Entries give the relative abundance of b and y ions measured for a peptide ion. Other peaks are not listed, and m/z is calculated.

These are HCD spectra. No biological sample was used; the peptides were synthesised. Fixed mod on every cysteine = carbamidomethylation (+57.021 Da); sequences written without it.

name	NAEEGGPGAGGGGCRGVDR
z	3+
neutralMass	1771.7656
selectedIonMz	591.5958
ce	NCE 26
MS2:
[175.119,4] [y1]
[186.087,26] [b2]
[315.130,14] [b3]
[438.709,1] [y8^2]
[444.173,7] [b4]
[467.220,2] [y9^2]
[495.730,18] [y10^2]
[501.194,2] [b5]
[531.249,3] [y11^2]
[558.215,2] [b6]
[559.760,5] [y12^2]
[608.286,39] [y13^2]
[636.797,25] [y14^2]
[665.307,100] [y15^2]
[729.829,50] [y16^2]
[742.321,5] [b17^2]
[783.327,1] [b9]
[794.350,49] [y17^2]
[799.834,1] [b18^2]

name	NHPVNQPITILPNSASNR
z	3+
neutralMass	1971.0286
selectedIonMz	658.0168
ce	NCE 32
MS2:
[175.119,5] [y1]
[252.109,15] [b2]
[345.670,11] [b6^2]
[373.183,19] [y7^2]
[394.196,7] [b7^2]
[429.725,4] [y8^2]
[448.230,5] [b4]
[501.262,9] [b9^2]
[534.263,8] [y5]
[648.306,13] [y6]
[690.332,48] [b6]
[745.359,100] [y7]
[858.443,14] [y8]
[971.527,11] [y9]
[1001.516,6] [b9]
[1072.575,25] [y10]
[1114.600,4] [b10]

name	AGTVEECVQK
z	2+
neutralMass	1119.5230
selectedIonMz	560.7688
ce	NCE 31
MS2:
[129.066,5] [b2]
[147.113,15] [y1]
[230.114,25] [b3]
[275.171,11] [y2]
[329.182,4] [b4]
[374.240,6] [y3]
[396.681,1] [y6^2]
[446.216,11] [y7^2]
[458.225,2] [b5]
[496.740,3] [y8^2]
[525.250,1] [y9^2]
[534.270,16] [y4]
[663.313,34] [y5]
[792.356,100] [y6]
[846.366,1] [b8]
[891.424,31] [y7]
[992.472,5] [y8]
[1049.493,4] [y9]

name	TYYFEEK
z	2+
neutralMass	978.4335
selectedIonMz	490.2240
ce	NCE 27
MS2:
[147.113,2] [y1]
[265.118,21] [b2]
[276.155,9] [y2]
[358.169,1] [y5^2]
[405.198,6] [y3]
[428.182,2] [b3]
[439.700,2] [y6^2]
[552.266,18] [y4]
[575.250,1] [b4]
[704.293,1] [b5]
[715.330,100] [y5]
[878.393,11] [y6]

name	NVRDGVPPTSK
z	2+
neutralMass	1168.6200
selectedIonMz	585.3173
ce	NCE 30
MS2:
[147.113,12] [y1]
[214.119,1] [b2]
[234.145,21] [y2]
[321.172,1] [b6^2]
[335.193,1] [y3]
[369.698,13] [b7^2]
[418.225,3] [b8^2]
[432.245,11] [y4]
[468.749,2] [b9^2]
[478.762,1] [y9^2]
[485.247,6] [b4]
[528.296,2] [y10^2]
[529.298,71] [y5]
[542.268,3] [b5]
[641.337,100] [b6]
[685.388,4] [y7]
[738.389,7] [b7]
[800.415,2] [y8]
[936.490,17] [b9]
[956.516,3] [y9]
[1023.522,9] [b10]

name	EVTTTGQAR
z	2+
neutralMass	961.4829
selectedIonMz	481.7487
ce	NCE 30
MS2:
[175.119,5] [y1]
[229.118,15] [b2]
[246.156,5] [y2]
[431.236,46] [y4]
[532.284,68] [y5]
[633.331,40] [y6]
[734.379,100] [y7]

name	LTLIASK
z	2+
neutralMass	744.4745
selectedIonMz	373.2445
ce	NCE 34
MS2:
[147.113,100] [y1]
[215.139,39] [b2]
[234.145,60] [y2]
[305.182,58] [y3]
[418.266,25] [y4]
[531.350,32] [y5]
[632.398,35] [y6]

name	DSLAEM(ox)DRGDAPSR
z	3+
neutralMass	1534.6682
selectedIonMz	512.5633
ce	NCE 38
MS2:
[175.119,43] [y1]
[203.066,31] [b2]
[316.150,6] [b3]
[359.204,17] [y3]
[379.699,40] [y7^2]
[430.241,85] [y4]
[437.212,16] [y8^2]
[510.730,15] [y9^2]
[575.251,42] [y10^2]
[602.289,17] [y6]
[610.770,100] [y11^2]
[667.312,19] [y12^2]